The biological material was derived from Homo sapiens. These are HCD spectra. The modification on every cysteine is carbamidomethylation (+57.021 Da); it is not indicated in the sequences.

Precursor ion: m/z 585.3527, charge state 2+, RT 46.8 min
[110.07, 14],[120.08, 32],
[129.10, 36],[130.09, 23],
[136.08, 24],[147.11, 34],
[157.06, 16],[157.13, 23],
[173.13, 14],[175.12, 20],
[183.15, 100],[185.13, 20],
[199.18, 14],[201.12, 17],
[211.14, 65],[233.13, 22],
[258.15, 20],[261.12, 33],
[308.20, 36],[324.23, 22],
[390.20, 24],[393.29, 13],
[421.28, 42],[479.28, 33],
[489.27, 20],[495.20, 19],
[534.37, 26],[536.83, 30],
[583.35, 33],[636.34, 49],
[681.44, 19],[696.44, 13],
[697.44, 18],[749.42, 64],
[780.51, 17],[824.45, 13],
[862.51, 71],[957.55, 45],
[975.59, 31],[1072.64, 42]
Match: PPIIIFVNQ(+0.98)K, fair, 75% or PPIIIFVN(+0.98)QK, speculative, 25%
Too few site-determining ions to place the modification firmly.
Protein match: Probable ATP-dependent RNA helicase DDX23 (DDX23, Q9BUQ8)
Precursor neutral mass: 1168.691 Da
Assigned peaks for the leading candidate: Imm-F at 120.08, y1-H2O at 129.10, y1-NH3 at 130.09, y1 at 147.11, int. PI-CO at 183.15, int. PI at 211.14, y2-H2O at 258.15, b3 at 308.20, int. PII at 324.23, y3 at 390.20, a4 at 393.29, b4 at 421.28, y4 at 489.27, b5 at 534.37, y9++ at 536.83, y5 at 636.34, b6 at 681.44, y6 at 749.42, b7 at 780.51, y7 at 862.51, y8 at 975.59, y9 at 1072.64